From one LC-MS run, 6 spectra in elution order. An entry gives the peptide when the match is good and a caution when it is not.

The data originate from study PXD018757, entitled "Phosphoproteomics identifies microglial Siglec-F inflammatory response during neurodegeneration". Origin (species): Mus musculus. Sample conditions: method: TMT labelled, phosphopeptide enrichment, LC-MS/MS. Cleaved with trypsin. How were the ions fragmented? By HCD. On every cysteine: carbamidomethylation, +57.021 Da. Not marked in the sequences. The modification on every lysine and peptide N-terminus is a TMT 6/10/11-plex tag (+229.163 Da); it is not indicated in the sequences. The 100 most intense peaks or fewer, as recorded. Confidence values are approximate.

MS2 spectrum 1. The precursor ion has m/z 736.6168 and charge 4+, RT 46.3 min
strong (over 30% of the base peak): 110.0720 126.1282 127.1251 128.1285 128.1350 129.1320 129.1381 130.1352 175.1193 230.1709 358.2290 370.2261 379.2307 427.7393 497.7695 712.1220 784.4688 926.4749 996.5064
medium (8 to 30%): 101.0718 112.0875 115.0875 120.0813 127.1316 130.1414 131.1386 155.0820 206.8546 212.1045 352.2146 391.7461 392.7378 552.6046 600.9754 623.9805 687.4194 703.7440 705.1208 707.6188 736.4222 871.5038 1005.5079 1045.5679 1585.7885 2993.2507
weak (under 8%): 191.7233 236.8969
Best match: QPQRDAS(ph)PGRGSHSQSSSPGALTLGR
Chance of being right: 90%
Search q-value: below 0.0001
From protein: Synapsin-1 (Syn1, O88935)
Residues: 421-446
Annotation:
- b5^2, 427.7393
- b7-H3PO4^2, 497.7695
- immonium H, 110.0720
- p-H3PO4^4, 712.1220
- reporter ion, 129.1381
- y8, 784.4688
- reporter ion, 128.1285
- reporter ion, 129.1320
- cleaved tag, 230.1709
- reporter ion, 127.1251
- reporter ion, 128.1350
- reporter ion, 130.1352
- y21-H3PO4^2, 996.5064
- y1, 175.1193
- b1, 358.2290
- reporter ion, 126.1282
- y19^2, 926.4749
- b4^2, 370.2261
- reporter ion, 131.1386
- y7, 687.4194
- reporter ion, 127.1316
- y11, 1045.5679
- y8^2, 392.7378
- y9, 871.5038
- reporter ion, 130.1414
- immonium R-NH3, 112.0875
- internal PG, 155.0820
- immonium Q, 101.0718

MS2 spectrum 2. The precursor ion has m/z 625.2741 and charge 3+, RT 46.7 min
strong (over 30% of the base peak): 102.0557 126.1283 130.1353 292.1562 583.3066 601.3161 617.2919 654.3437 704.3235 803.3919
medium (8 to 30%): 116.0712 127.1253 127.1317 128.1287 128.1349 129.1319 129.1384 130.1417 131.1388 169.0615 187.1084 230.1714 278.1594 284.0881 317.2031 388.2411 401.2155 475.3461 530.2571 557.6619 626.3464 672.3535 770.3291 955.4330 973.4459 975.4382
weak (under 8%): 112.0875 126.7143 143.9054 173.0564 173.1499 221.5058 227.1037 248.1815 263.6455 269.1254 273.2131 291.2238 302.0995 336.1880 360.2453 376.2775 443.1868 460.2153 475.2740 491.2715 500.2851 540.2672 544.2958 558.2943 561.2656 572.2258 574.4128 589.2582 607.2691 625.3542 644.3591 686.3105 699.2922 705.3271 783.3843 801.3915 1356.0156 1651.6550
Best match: SASS(ph)GAEGDVSSEREP
Chance of being right: 95%
Alternative assignments: SAS(ph)SGAEGDVSSEREP, 5%
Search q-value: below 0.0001
From protein: D-aminoacyl-tRNA deacylase 1 (Dtd1, Q9DD18)
Residues: 194-209
Annotation for the leading candidate:
- y6, 704.3235
- b5-H3PO4, 601.3161
- immonium E, 102.0557
- reporter ion, 126.1283
- y5, 617.2919
- y7, 803.3919
- reporter ion, 130.1353
- b6-H3PO4, 672.3535
- b2, 388.2411
- reporter ion, 131.1388
- cleaved tag, 230.1714
- reporter ion, 127.1253
- reporter ion, 128.1349
- reporter ion, 129.1319
- y1, 116.0712
- y9, 975.4382
- reporter ion, 127.1317
- b1, 317.2031
- b9-H3PO4, 973.4459
- reporter ion, 128.1287
- y3, 401.2155
- reporter ion, 129.1384
- reporter ion, 130.1417
- b6, 770.3291
- internal VS, 187.1084
- internal EGD-H2O, 284.0881
- y4, 530.2571
- internal EGD, 302.0995
- b4-H3PO4, 544.2958
- b7-H3PO4, 801.3915
- b5, 699.2922
- a2, 360.2453
- y6 iso1, 705.3271
- y6-H2O, 686.3105
- b3, 475.2740
- internal SSER, 460.2153
- internal GD, 173.0564
- y2-H2O, 227.1037
- immonium R-NH3, 112.0875

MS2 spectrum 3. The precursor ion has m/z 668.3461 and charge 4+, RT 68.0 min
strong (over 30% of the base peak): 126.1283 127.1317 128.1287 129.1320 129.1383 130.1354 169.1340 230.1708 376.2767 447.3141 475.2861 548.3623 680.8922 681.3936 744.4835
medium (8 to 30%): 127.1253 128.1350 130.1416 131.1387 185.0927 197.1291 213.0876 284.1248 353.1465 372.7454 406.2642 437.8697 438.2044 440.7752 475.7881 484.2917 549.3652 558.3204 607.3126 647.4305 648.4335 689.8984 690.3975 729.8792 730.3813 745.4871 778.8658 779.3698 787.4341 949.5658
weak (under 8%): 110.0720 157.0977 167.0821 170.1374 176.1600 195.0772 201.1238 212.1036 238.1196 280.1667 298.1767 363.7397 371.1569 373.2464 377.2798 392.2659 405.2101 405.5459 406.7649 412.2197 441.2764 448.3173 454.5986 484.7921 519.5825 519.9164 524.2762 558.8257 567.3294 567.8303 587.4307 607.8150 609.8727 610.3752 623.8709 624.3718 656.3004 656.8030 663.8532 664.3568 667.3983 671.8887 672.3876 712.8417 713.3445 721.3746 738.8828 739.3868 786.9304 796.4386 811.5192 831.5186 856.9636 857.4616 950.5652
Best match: KSHS(ph)SPS(ph)LNPDASPVTAK
Chance of being right: 45%
Alternative assignments: KSHS(ph)S(ph)PSLNPDASPVTAK, 30%; KSHSS(ph)PS(ph)LNPDASPVTAK, 15%; KSHS(ph)SPSLNPDAS(ph)PVTAK, 5%
From protein: PH and SEC7 domain-containing protein 3 (Psd3, Q2PFD7)
Residues: 997-1014
Annotation for the leading candidate:
- y3, 548.3623
- internal PV-CO, 169.1340
- y2, 447.3141
- y1, 376.2767
- y5, 744.4835
- reporter ion, 129.1320
- reporter ion, 129.1383
- reporter ion, 128.1287
- reporter ion, 127.1317
- reporter ion, 130.1354
- cleaved tag, 230.1708
- reporter ion, 126.1283
- internal PD, 213.0876
- reporter ion, 131.1387
- reporter ion, 127.1253
- reporter ion, 128.1350
- y3 iso1, 549.3652
- y4, 647.4305
- internal PV, 197.1291
- b9-H3PO4^2 iso1, 730.3813
- b3^2, 406.2642
- b9-H3PO4^2, 729.8792
- y5 iso1, 745.4871
- reporter ion, 130.1416
- internal SP, 185.0927
- b5-H3PO4^2, 484.2917
- b4-H3PO4^2, 440.7752
- internal PDA, 284.1248
- b9^2 iso1, 779.3698
- y4 iso1, 648.4335
- y5^2, 372.7454
- b9^2, 778.8658
- internal SP-CO, 157.0977
- y2 iso1, 448.3173
- b7-H2O^2, 656.3004
- internal PVT, 298.1767
- y5-H2O^2, 363.7397
- internal SP-H2O, 167.0821
- b5-H2O^2, 524.2762
- y1 iso1, 377.2798
- b7-H2O^2 iso1, 656.8030
- immonium H, 110.0720
- b1, 587.4307
- b9^3, 519.5825
- b5-H3PO4^2 iso1, 484.7921
- b3^2 iso1, 406.7649
- b9^3 iso1, 519.9164
- b3, 811.5192
- internal PV-CO iso1, 170.1374
- internal NP, 212.1036
- y5^2 iso1, 373.2464
- internal PDAS, 371.1569
- b8-H2O^2, 712.8417
- y6, 831.5186
- internal PVT-H2O, 280.1667
- b4-H3PO4^2 iso1, 441.2764
- b8-H2O^2 iso1, 713.3445
- internal VT, 201.1238

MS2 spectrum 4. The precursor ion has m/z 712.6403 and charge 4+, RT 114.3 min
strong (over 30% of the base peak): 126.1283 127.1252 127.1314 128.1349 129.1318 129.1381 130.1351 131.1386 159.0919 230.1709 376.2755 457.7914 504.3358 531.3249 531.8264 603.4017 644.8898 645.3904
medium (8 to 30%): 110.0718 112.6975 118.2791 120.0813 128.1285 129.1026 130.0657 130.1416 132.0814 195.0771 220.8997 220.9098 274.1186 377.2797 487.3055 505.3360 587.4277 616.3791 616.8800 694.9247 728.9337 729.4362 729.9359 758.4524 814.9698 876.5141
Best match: KPTEFIGGVS(ph)STTQSWVQK
Chance of being right: 65%
Alternative assignments: KPTEFIGGVSS(ph)TTQSWVQK, 15%; KPTEFIGGVSST(ph)TQSWVQK, 10%; KPTEFIGGVSSTT(ph)QSWVQK, 10%
From protein: Band 4.1-like protein 3 (Epb41l3, Q9WV92)
Residues: 646-664
Annotation for the leading candidate:
- y2, 504.3358
- immonium W, 159.0919
- reporter ion, 127.1314
- y1, 376.2755
- reporter ion, 126.1283
- reporter ion, 128.1349
- cleaved tag, 230.1709
- b5^2, 531.3249
- reporter ion, 127.1252
- reporter ion, 129.1381
- reporter ion, 129.1318
- y3, 603.4017
- reporter ion, 130.1351
- reporter ion, 131.1386
- b8^2, 644.8898
- b4^2, 457.7914
- b5^2 iso1, 531.8264
- reporter ion, 130.1416
- b10-H3PO4^2 iso1, 729.4362
- b1, 587.4277
- b7^2 iso1, 616.8800
- b7^2, 616.3791
- reporter ion, 128.1285
- internal SW, 274.1186
- y5, 876.5141
- b10-H3PO4^2, 728.9337
- b10-H3PO4^2 iso2, 729.9359
- y2-NH3, 487.3055
- immonium F, 120.0813
- y2 iso1, 505.3360
- y1 iso1, 377.2797

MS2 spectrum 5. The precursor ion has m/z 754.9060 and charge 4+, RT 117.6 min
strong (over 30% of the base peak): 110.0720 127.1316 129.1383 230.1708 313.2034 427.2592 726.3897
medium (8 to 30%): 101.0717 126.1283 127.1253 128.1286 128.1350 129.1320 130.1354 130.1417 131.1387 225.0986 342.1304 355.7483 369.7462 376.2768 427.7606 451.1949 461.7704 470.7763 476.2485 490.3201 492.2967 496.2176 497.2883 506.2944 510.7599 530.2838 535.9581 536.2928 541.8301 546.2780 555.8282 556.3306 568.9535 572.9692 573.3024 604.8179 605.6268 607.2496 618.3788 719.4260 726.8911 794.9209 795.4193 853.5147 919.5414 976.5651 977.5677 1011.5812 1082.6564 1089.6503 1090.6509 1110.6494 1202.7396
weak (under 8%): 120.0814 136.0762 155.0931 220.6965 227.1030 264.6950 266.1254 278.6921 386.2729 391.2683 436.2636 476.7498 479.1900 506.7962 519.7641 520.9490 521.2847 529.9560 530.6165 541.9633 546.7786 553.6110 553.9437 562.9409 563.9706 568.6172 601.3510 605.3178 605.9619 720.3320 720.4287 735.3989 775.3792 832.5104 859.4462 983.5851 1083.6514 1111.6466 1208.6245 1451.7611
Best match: RGLS(ph)LDSAVPEDHQLLGSLTQNK
Chance of being right: 99%
From protein: Tryptophan 5-hydroxylase 2 (Tph2, Q8CGV2)
Residues: 16-38
Annotation:
- immonium H, 110.0720
- b6-H3PO4^2, 427.2592
- cleaved tag, 230.1708
- reporter ion, 127.1316
- b4-H3PO4^2, 313.2034
- b12-H3PO4^2, 726.3897
- reporter ion, 129.1383
- y2, 490.3201
- internal PED, 342.1304
- y1, 376.2768
- y7, 976.5651
- reporter ion, 128.1286
- b8-H3PO4^2, 506.2944
- reporter ion, 129.1320
- reporter ion, 128.1350
- reporter ion, 130.1354
- reporter ion, 127.1253
- y4, 719.4260
- reporter ion, 131.1387
- reporter ion, 126.1283
- b9-H3PO4^2, 555.8282
- b8-H2O^2, 546.2780
- b12-H3PO4^2 iso1, 726.8911
- immonium Q, 101.0717
- y3, 618.3788
- reporter ion, 130.1417
- b9-H3PO4, 1110.6494
- y8, 1089.6503
- b6^2, 476.2485
- b9^2, 604.8179
- internal PEDHQ, 607.2496
- internal GLS(ph)L, 451.1949
- b5-H3PO4^2, 369.7462
- b14^3, 605.6268
- internal HQLL, 492.2967
- y7 iso1, 977.5677
- b9-H3PO4^2 iso1, 556.3306
- b8-H3PO4, 1011.5812
- b7-H2O^2, 510.7599
- b6-H3PO4^2 iso1, 427.7606
- b13-H3PO4^2, 794.9209
- b7-H3PO4^2, 470.7763
- b6-H3PO4, 853.5147
- y9, 1202.7396
- b13-H3PO4^2 iso1, 795.4193
- y8 iso1, 1090.6509
- y6, 919.5414
- b8-H3PO4^2 iso1, 506.7962
- internal HQ, 266.1254
- internal PEDHQL, 720.3320
- y3-NH3, 601.3510
- internal PE, 227.1030
- b12^2, 775.3792
- y5, 832.5104
- b9-H3PO4 iso1, 1111.6466
- b13^3, 562.9409
- b9^2 iso1, 605.3178
- b8-H2O^2 iso1, 546.7786
- b14^3 iso1, 605.9619
- b3^2, 278.6921
- b9, 1208.6245
- internal PEDH, 479.1900
- b6^2 iso1, 476.7498
- b12-H3PO4, 1451.7611
- y4 iso1, 720.4287
- b7^2, 519.7641
- b1, 386.2729

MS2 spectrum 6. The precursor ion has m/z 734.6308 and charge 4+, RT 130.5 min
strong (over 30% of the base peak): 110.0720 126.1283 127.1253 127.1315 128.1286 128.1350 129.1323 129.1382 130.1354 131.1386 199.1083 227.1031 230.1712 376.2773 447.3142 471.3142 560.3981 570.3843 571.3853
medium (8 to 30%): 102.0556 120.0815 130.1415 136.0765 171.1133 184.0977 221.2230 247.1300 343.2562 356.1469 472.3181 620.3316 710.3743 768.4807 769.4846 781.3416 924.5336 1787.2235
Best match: LQVPTPEEMSNLTPESS(ph)PELAK
Chance of being right: 25%
Alternative assignments: LQVPTPEEMSNLT(ph)PESSPELAK, 25%; LQVPTPEEMS(ph)NLTPESSPELAK, 10%; LQVPT(ph)PEEMSNLTPESSPELAK, 10%
Annotation for the leading candidate:
- internal PE, 227.1031
- reporter ion, 129.1323
- b2, 471.3142
- reporter ion, 126.1283
- reporter ion, 128.1286
- b3, 570.3843
- y1, 376.2773
- y2, 447.3142
- cleaved tag, 230.1712
- reporter ion, 127.1315
- reporter ion, 129.1382
- reporter ion, 127.1253
- y3, 560.3981
- internal PT, 199.1083
- reporter ion, 131.1386
- reporter ion, 130.1354
- reporter ion, 128.1350
- b3 iso1, 571.3853
- internal PEE, 356.1469
- b5, 768.4807
- reporter ion, 130.1415
- immonium E, 102.0556
- b1, 343.2562
- b2 iso1, 472.3181
- internal PT-CO, 171.1133